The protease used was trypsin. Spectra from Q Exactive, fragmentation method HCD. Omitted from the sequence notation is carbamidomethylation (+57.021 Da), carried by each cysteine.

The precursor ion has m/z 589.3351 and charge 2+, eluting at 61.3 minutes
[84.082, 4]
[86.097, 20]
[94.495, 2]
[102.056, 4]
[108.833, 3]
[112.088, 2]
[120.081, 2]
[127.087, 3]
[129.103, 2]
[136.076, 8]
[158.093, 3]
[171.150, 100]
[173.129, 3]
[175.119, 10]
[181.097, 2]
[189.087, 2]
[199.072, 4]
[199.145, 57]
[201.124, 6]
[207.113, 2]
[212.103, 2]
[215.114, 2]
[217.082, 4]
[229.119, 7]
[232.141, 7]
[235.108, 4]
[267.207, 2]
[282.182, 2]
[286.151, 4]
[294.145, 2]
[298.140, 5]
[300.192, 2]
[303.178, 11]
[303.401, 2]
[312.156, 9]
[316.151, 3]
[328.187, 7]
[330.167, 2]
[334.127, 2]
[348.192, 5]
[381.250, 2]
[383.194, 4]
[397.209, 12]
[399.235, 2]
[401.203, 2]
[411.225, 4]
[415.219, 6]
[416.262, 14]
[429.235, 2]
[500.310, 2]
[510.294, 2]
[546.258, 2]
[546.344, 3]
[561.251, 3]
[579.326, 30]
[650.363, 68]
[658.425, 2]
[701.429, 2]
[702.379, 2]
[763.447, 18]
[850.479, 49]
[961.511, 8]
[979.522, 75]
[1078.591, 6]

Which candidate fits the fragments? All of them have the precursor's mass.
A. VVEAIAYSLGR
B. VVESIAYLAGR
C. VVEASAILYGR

Answer: B
In terms of matched b and y ions, the counts are 7 for A, 13 for B and 7 for C.

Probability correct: 99%
Peaks accounted for:
- L/I immonium, 86.097
- E immonium, 102.056
- R-NH3 immonium, 112.088
- Y immonium, 136.076
- y1-NH3, 158.093
- a2, 171.150
- int SI-CO, 173.129
- y1, 175.119
- int ES-CO, 189.087
- int ES-H2O, 199.072
- b2, 199.145
- int SI, 201.124
- int AY-CO, 207.113
- y2-NH3, 215.114
- int ES, 217.082
- int VE, 229.119
- y2, 232.141
- int AY, 235.108
- y3-NH3, 286.151
- int VES-H2O, 298.140
- a3, 300.192
- y3, 303.178
- int ESI-H2O, 312.156
- int VES, 316.151
- b3, 328.187
- int ESI, 330.167
- int IAY, 348.192
- b4-H2O, 397.209
- y4-NH3, 399.235
- int ESIA, 401.203
- b4, 415.219
- y4, 416.262
- int VESI, 429.235
- b5-H2O, 510.294
- y5, 579.326
- y6, 650.363
- y7, 763.447
- y8, 850.479
- y9-H2O, 961.511
- y9, 979.522
- y10, 1078.591